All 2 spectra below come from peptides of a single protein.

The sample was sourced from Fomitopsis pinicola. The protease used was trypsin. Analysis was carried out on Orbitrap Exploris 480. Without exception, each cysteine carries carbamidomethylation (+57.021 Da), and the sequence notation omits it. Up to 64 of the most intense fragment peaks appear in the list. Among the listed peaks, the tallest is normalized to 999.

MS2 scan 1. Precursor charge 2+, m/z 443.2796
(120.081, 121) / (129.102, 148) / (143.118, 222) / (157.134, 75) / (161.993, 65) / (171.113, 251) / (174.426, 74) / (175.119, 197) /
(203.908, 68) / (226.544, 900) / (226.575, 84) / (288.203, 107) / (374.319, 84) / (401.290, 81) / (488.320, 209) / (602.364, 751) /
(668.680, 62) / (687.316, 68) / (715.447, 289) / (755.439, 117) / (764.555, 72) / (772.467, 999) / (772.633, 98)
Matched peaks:
175.119 y1
288.203 y2
401.290 y3
488.320 y4
602.364 y5
715.447 y6
772.467 y7
171.113 b2
755.439 y7-NH3
143.118 a2
Top candidate: LGLNSLIR (0.99)

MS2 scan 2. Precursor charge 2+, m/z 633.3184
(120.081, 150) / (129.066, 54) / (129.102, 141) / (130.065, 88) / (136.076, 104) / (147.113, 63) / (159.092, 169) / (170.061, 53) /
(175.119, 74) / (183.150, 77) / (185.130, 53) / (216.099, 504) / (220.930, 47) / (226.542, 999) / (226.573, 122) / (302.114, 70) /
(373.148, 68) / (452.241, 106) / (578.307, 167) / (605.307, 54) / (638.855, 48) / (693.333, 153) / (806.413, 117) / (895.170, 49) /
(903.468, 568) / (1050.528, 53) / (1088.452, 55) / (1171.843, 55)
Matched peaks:
175.119 y1
578.307 y6
693.333 y7
806.413 y8
903.468 y9
452.241 y9++
1050.528 y10
216.099 b2
129.066 internal GA
120.081 Imm-F
Top candidate: TNFPLDGGAFAR (0.99)

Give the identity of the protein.
Glycogen debranching enzyme (FOMPIDRAFT_128035, S8FR05, Fomitopsis schrenkii).